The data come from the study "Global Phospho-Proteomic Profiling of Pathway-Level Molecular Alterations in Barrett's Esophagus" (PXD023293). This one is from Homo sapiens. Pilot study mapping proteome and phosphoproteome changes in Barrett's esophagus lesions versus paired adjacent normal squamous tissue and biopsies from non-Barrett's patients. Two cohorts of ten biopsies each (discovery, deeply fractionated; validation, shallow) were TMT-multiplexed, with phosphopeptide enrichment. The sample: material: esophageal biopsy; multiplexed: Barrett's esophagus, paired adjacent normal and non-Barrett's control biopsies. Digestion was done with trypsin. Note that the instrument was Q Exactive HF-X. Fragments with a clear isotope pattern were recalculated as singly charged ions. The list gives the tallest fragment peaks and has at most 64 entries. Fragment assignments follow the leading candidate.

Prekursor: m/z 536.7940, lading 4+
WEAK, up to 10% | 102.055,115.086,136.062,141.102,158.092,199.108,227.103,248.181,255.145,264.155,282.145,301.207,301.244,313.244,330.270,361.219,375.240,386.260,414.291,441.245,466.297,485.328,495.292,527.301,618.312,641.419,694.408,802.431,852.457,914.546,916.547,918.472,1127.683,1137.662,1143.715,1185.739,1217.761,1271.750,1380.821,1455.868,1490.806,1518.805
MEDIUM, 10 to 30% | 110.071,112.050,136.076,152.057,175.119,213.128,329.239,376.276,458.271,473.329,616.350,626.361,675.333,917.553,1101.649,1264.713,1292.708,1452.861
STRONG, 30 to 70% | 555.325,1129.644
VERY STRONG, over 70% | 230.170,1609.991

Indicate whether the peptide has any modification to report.
Yes, it is modified: a TMT 6/10/11-plex tag on the N-terminus, carbamidomethylation on C3 and a TMT 6/10/11-plex tag on K6.

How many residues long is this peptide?
Peptide length = 15 residues.

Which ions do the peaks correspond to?
y1 at 175.119, y3 at 361.219, y4 at 458.271, y5 at 555.325, y6 at 626.361, y8 at 852.457, b1 at 329.239, b3 at 618.312, b4 at 675.333, b6 at 1129.644, b7 at 1292.708, b9 at 1518.805, y1-NH3 at 158.092, y4-NH3 at 441.245, a1 at 301.244, a6 at 1101.649, a7 at 1264.713, a9 at 1490.806, int(PPS) at 282.145, imm. E at 102.055, imm. Y at 136.076, tag ion at 230.170

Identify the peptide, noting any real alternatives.
[+229.1629]-VEC[+57.0215]GPK[+229.1629]YPEAPPSVR (confidence 0.99)

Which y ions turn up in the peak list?
y1, y3, y4, y5, y6 and y8.